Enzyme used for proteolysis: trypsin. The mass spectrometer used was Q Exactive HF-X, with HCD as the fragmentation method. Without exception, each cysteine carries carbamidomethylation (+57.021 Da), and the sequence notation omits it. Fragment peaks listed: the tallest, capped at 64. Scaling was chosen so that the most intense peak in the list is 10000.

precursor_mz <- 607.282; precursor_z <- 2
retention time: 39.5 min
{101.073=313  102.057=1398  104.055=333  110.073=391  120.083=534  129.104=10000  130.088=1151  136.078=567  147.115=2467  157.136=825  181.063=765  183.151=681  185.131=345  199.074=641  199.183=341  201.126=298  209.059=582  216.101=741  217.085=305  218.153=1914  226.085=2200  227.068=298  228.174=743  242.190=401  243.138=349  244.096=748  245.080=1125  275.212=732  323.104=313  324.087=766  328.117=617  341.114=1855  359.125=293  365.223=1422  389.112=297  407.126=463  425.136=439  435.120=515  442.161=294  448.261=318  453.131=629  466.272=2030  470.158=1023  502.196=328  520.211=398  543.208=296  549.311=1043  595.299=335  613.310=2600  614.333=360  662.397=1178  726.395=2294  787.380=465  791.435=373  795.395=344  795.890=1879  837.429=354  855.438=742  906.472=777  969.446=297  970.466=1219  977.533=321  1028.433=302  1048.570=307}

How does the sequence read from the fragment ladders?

The 2+ precursor ion, m/z 607.282, has neutral mass 1212.549 Da.

In the y series, reading runs from the C-terminus and begins at water plus a proton (19.018):
y1 147.115: +128.097 = K
y2 218.153: +71.038 = A
y3 365.223: +147.070 = F
y4 466.272: +101.049 = T
y5 613.310: +147.038 = M(+15.99)
y6 726.395: +113.085 = L/I
y7 855.438: +129.043 = E
y8 970.466: +115.028 = D
Whole peptide (MH+) minus the last y ion: 243.09 = a gap that could be D + Q, or E + N, or G + W

Take a proton (1.007) as the start and read the b series from the N-terminus:
b2 244.096: +243.089 = a gap that could be D + Q, or E + N, or G + W
b3 359.125: +115.029 = D

Putting the steps together: <gap 243.089>DELM[Oxidation]TFAK. This is not a full sequence. L is written for L/I.

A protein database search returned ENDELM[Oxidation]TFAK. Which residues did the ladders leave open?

243.089: EN, 243.086 by calculation
The peptide's calculated mass is 1212.533 Da.

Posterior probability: 0.98
Fragment ions: 102.057 (a(1)); 104.055 (Imm-M); 120.083 (Imm-F); 129.104 (y(1)-H2O); 130.088 (y(1)-NH3); 147.115 (y(1)); 201.126 (y(2)-NH3); 216.101 (a(2)); 217.085 (internal-DE-CO); 218.153 (y(2)); 226.085 (b(2)-H2O); 227.068 (b(2)-NH3); 243.138 (internal-EL); 244.096 (b(2)); 245.080 (internal-DE); 341.114 (b(3)-H2O); 359.125 (b(3)); 365.223 (y(3)); 448.261 (y(4)-H2O); 466.272 (y(4)); 470.158 (b(4)-H2O); 549.311 (y(5)-CH4SO); 595.299 (y(5)-H2O); 613.310 (y(5)); 662.397 (y(6)-CH4SO); 726.395 (y(6)); 791.435 (y(7)-CH4SO); 837.429 (y(7)-H2O); 855.438 (y(7)); 906.472 (y(8)-CH4SO); 970.466 (y(8))